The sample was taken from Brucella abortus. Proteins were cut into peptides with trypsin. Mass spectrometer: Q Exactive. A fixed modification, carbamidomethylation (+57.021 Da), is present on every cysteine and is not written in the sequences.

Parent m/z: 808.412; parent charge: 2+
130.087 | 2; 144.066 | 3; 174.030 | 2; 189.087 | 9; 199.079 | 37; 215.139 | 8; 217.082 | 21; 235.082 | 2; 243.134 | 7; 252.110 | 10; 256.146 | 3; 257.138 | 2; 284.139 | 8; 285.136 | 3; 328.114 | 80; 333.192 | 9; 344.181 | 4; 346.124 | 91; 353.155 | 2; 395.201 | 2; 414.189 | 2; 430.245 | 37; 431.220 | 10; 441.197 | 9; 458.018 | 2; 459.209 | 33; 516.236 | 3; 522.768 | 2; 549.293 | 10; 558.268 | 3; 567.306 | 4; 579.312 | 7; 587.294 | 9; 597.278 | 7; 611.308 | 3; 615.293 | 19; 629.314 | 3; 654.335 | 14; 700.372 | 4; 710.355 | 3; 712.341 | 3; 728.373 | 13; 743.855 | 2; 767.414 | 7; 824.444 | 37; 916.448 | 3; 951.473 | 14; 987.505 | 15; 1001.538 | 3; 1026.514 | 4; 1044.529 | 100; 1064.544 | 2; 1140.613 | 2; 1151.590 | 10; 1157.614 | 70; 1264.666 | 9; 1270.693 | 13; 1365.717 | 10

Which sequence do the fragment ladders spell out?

The neutral mass is 1614.809 Da for the 2+ precursor at m/z 808.412.

We read the y series from the C-terminus, starting from water plus a proton (19.018):
y2 333.192: +314.174 = maybe K + W; order not shown
y3 430.245: +97.053 = P
y4 567.306: +137.061 = H
y5 654.335: +87.029 = S
y6 767.414: +113.079 = L/I
y7 824.444: +57.030 = G
y8 987.505: +163.061 = Y
y9 1044.529: +57.024 = G
y10 1157.614: +113.085 = L/I
y11 1270.693: +113.079 = L/I
Delta (MH+ - last y): 345.12 = a gap of unknown composition

Series: b; read from: N-terminus; start: a proton (1.007):
b2 217.082: +216.075 = maybe D + T, or E + S; order not shown
b3 346.124: +129.042 = E
b4 459.209: +113.085 = L/I
b6 629.314: +170.105 = maybe A + V, or G + L/I; order not shown

From these steps alone: <216.075>ELLGYGLSHP<314.174>. L = Leu or Ile.

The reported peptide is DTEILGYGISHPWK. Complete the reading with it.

- DT: calculated 216.075, observed 216.075
- WK: calculated 314.174, observed 314.174
The whole peptide comes to 1614.804 Da, against 1614.809 measured.

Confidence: high, 99%
Marked peaks:
130.087: y1-17
189.087: a2
215.139: internal EI-28
217.082: b2
243.134: internal EI
256.146: internal PW-28
284.139: internal PW
328.114: b3-18
333.192: y2
344.181: internal TEI
346.124: b3
395.201: internal GISH
430.245: y3
441.197: b4-18
459.209: b4
522.768: y9^2
549.293: y4-18
567.306: y4
579.312: y10^2
611.308: b6-18
629.314: b6
654.335: y5
700.372: y12^2
767.414: y6
824.444: y7
987.505: y8
1026.514: y9-18
1044.529: y9
1157.614: y10
1270.693: y11